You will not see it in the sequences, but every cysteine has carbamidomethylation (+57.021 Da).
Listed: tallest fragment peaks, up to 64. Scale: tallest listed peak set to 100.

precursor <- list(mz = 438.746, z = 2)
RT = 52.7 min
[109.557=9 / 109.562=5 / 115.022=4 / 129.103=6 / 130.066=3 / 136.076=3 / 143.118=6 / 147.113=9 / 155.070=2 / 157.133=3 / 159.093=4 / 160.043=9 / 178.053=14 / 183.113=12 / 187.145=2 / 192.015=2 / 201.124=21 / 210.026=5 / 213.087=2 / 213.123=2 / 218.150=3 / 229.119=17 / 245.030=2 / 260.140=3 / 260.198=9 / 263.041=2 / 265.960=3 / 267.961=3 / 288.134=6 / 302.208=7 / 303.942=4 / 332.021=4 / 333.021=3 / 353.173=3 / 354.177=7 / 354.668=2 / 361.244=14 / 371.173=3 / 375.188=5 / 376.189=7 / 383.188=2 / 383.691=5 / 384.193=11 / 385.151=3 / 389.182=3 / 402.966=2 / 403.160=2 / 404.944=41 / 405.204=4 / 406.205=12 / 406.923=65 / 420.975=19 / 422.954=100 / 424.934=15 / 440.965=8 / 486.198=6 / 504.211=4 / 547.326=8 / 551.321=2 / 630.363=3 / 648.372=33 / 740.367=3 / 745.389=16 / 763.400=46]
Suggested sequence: LDTWTLK [99%]
Modified residues: none; Elemental formula: C41H65N9O12; Bonds covered: 6 of 6; Order taken from the database: none
Labelled peaks: 129.10 = y1-H2O, 147.11 = y1, 159.09 = immonium W, 201.12 = a2, 229.12 = b2, 260.20 = y2, 361.24 = y3, 371.17 = TWT-H2O internal, 385.15 = DTW-H2O internal, 389.18 = TWT internal, 403.16 = DTW internal, 504.21 = DTWT internal, 547.33 = y4, 630.36 = y5-H2O, 648.37 = y5, 745.39 = y6-H2O, 763.40 = y6

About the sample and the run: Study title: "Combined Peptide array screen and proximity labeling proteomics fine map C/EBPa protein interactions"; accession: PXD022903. organism=Homo sapiens. Sample details: strain: NB4; material: cells; extract: neutravidin pulldown of biotinylated proteins; method: BioID, label-free DDA, Q Exactive HF-X. The digestion used trypsin. Fragmentation technique: HCD.